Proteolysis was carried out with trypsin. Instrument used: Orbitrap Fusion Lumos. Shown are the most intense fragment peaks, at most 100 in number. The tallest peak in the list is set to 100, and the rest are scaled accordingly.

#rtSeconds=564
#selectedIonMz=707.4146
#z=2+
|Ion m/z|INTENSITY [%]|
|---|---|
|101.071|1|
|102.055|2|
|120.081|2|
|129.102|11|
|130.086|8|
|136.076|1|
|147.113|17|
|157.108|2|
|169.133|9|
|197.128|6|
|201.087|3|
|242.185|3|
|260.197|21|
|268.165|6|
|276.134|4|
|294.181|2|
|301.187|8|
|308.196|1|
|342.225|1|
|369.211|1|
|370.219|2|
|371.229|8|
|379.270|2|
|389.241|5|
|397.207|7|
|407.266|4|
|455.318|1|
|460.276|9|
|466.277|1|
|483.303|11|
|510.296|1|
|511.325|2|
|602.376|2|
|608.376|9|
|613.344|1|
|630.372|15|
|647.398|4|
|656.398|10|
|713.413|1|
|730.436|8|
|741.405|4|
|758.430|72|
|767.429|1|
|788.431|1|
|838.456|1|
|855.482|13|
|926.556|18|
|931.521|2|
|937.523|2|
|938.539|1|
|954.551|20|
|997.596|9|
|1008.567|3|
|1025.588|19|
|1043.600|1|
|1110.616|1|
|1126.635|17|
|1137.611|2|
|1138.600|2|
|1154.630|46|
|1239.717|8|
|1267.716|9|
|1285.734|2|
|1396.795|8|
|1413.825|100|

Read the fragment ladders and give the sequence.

The precursor's neutral mass is 1412.815 Da, given m/z 707.4146 and charge 2+.

y ions: C-terminus first, starting mass water plus a proton (19.018):
y1 147.113: +128.095 = K
y2 260.197: +113.084 = L/I
y3 389.241: +129.044 = E
y4 460.276: +71.035 = A
y6 656.398: +196.122 = a gap, perhaps P + V
y8 931.521: +275.123 = a gap, perhaps F + Q, or K + M(+15.99)
Taking the last y ion from MH+ leaves 482.30 = a stretch of undetermined residues

Here is the b series, read from the N-terminus and starting from a proton (1.007):
b? 370.219: +369.212 = a stretch of undetermined residues
b? 483.303: +113.084 = L/I
b? 630.372: +147.069 = F
b? 758.430: +128.058 = Q
b? 855.482: +97.052 = P
b? 954.551: +99.069 = V
b? 1025.588: +71.037 = A
b? 1154.630: +129.042 = E
b? 1267.716: +113.086 = L/I
Spacing between the final b ion and MH+ minus water: 128.10 = K

From these steps alone: {369.212}LFQPVAELK. Leu and Ile weigh the same, so both are written L.

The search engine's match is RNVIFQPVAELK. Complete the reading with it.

- RNV: calculated 369.212, observed 369.212
Calculated mass 1412.814 Da; observed 1412.815 Da.

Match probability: 99%
Peak identities:
ion	m/z
Imm-Q	101.071
Imm-E	102.055
Imm-F	120.081
y1-H2O	129.102
y1-NH3	130.086
y1	147.113
int. PV-CO	169.133
int. PV	197.128
int. AE	201.087
y2-H2O	242.185
y2	260.197
int. PVA	268.165
int. FQ	276.134
a3	342.225
b3	370.219
y3-H2O	371.229
y3	389.241
int. PVAE	397.207
y4	460.276
b4-NH3	466.277
b4	483.303
a5	602.376
b5-NH3	613.344
b5	630.372
y6	656.398
a6	730.436
b6-NH3	741.405
b6	758.430
y7-NH3	767.429
b7-NH3	838.456
b7	855.482
a8	926.556
y8	931.521
b8-NH3	937.523
b8	954.551
a9	997.596
b9-NH3	1008.567
b9	1025.588
a10	1126.635
b10-NH3	1137.611
b10	1154.630
y11-H2O	1239.717
b11	1267.716
prec	1413.825